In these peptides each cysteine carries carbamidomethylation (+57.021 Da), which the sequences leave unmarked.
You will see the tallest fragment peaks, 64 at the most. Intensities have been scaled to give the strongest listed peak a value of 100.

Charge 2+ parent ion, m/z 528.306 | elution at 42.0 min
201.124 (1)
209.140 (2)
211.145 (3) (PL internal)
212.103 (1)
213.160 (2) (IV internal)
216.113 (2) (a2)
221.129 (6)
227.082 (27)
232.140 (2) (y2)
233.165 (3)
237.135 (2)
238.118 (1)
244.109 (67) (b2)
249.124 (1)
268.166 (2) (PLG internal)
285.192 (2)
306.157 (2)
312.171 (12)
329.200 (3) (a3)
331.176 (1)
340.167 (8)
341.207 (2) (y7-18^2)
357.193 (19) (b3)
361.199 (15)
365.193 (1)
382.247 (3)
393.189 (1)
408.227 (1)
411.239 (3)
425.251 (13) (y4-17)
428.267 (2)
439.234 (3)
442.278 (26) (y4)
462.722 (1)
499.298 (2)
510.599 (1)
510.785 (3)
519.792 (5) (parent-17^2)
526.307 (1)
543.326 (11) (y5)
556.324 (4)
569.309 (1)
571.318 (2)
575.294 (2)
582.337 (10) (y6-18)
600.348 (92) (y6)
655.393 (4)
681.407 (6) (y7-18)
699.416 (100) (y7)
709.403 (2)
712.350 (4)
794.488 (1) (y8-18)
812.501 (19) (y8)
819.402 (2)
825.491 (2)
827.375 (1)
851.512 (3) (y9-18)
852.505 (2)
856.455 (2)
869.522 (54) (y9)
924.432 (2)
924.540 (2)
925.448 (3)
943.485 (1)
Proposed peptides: {"WGIVGTPLGR": "99%"}
Share of listed intensity explained: 75% | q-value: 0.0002 | Protein: Chymotrypsin-C-like (LOC113512770, A0ABM3MEE9) | Residues: 26-35 | Taxon: Galleria mellonella | Neutral mass: 1054.597 Da | Order not shown by the fragments: P7-L8, G9-R10

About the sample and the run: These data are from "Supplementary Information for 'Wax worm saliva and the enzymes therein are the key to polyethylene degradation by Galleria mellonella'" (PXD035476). Sample species: Galleria mellonella. The proteins had been digested by trypsin. The experiment used Q Exactive HF as its mass spectrometer.